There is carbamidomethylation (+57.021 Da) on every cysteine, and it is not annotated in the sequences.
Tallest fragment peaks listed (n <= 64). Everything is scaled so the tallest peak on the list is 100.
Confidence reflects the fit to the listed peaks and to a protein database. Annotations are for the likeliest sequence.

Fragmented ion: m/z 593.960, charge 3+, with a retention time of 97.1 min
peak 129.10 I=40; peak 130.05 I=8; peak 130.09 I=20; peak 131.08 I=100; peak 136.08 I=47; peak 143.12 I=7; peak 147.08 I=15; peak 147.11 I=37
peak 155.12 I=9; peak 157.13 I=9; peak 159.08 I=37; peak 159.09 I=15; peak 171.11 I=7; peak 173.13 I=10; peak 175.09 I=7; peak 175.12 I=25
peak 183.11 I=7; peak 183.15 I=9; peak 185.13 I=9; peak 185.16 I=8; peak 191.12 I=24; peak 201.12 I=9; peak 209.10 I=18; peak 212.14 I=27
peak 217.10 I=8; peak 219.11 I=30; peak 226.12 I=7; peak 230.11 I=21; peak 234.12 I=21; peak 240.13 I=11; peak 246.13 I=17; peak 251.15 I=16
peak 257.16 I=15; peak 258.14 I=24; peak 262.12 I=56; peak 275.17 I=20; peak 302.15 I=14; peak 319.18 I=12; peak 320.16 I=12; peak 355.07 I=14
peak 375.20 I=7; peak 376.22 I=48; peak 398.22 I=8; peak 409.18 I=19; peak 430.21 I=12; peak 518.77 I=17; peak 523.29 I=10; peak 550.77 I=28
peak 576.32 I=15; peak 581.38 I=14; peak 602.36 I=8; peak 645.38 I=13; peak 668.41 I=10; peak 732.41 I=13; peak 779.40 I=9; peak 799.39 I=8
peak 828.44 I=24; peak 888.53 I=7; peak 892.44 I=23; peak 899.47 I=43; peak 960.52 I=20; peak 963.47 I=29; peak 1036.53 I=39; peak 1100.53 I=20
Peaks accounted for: y1 (175.12); y5 (645.38); y6 (732.41); y7 (892.44); y8 (963.47); y9 (1100.53); y9(2+) (550.77); b2 (159.08); y5-CH4SO (581.38); y6-CH4SO (668.41); y7-CH4SO (828.44); y8-CH4SO (899.47); y9-CH4SO (1036.53); y9-CH4SO(2+) (518.77); b7-H2O (799.39); a2 (131.08); int(NFI) (375.20); int(FIH) (398.22); int(FNF) (409.18)
Interpretation: SAFNFIHACSPIM[Oxidation]LR - 99%
Molecular formula: C79H122N22O21S2
Share of listed intensity explained: 38%
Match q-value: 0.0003
Residues the ladder does not order: S1-A2, F3-I6, P11-L14

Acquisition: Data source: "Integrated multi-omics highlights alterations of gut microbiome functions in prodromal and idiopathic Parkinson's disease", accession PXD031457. The sample: organism: human gut metagenome; material: feces. For digestion, trypsin was used. The instrument in this experiment was Q Exactive HF.